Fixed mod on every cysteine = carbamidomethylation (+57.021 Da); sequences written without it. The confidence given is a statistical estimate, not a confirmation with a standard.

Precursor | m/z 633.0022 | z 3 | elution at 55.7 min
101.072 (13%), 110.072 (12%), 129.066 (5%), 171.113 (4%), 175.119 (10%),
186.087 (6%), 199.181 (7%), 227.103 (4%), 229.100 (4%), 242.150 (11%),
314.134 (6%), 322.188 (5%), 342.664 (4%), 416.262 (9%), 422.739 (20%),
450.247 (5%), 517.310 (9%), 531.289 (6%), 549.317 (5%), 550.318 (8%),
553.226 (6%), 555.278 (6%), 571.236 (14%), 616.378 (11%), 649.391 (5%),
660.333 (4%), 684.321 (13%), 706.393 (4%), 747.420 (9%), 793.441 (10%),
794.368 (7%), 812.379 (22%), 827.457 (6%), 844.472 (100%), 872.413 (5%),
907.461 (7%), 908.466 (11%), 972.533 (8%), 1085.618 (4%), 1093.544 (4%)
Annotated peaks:
101.072 a1
175.119 y1
227.103 int. EP
229.100 int. PM
242.150 int. IQ
314.134 int. PTD
416.262 y3
422.739 y7^2
517.310 y4
553.226 b5-H2O
555.278 int. PTDIQ
571.236 b5
616.378 y5
684.321 b6
747.420 y6
794.368 b7-H2O
812.379 b7
844.472 y7
907.461 b8-H2O
972.533 y8
1085.618 y9
Candidates, best first:
- QEPTDIQLQPMVTQLR (prob. 99%)
PTMs: none
Molecular formula: C81H137N23O27S
Precursor error: +3.8 ppm
Bonds covered: 10 of 15
Protein match: Zinc finger and SCAN domain-containing protein 31 (ZSCAN31, Q96LW9)
Species: Homo sapiens
Order not fixed by the main ion series: Q1-D5, Q14-L15

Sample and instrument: The sample was obtained from Homo sapiens. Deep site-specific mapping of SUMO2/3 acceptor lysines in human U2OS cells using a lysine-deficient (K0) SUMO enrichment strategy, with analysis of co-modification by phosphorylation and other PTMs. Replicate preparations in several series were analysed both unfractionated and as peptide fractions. Sample conditions: strain: U2OS; material: cells; method: Q Exactive HF; fraction: F4. Enzyme used for proteolysis: trypsin. Fragmentation mode: HCD.